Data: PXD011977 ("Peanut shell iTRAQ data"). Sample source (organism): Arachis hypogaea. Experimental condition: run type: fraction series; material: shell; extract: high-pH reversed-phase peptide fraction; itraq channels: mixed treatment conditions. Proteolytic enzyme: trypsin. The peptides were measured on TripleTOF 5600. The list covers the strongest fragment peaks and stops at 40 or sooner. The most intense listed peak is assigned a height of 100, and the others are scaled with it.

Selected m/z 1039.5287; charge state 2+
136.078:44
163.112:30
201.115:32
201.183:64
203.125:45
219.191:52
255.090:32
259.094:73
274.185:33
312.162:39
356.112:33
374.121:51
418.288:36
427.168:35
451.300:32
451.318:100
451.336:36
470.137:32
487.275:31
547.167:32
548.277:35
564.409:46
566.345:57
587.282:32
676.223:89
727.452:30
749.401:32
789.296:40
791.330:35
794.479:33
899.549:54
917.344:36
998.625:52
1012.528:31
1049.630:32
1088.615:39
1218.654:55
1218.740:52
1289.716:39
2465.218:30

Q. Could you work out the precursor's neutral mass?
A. Mass (neutral) 2077.043 Da, computed as (m/z − 1.00728) × 2.

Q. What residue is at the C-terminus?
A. Lysine, K.

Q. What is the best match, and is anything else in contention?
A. (+42.01)-MEEDEIAGYVTAYLK(+304.21) - 0.99

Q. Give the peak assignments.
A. 136.078 is imm Y; 374.121 is int EED; 451.318 is y(1); 547.167 is b(4); 564.409 is y(2); 676.223 is b(5); 727.452 is y(3); 789.296 is b(6); 899.549 is y(5); 917.344 is b(8); 998.625 is y(6); 1289.716 is y(9)

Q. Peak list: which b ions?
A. b4, b5, b6 and b8.

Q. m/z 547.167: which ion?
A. At m/z 547.167 the ion is b(4), which denotes the first 4 residues (MEED), charge 1+.

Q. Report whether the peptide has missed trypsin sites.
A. None were missed.

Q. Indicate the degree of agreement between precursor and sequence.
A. Theoretical m/z 1039.5189; mass error +9.4 ppm.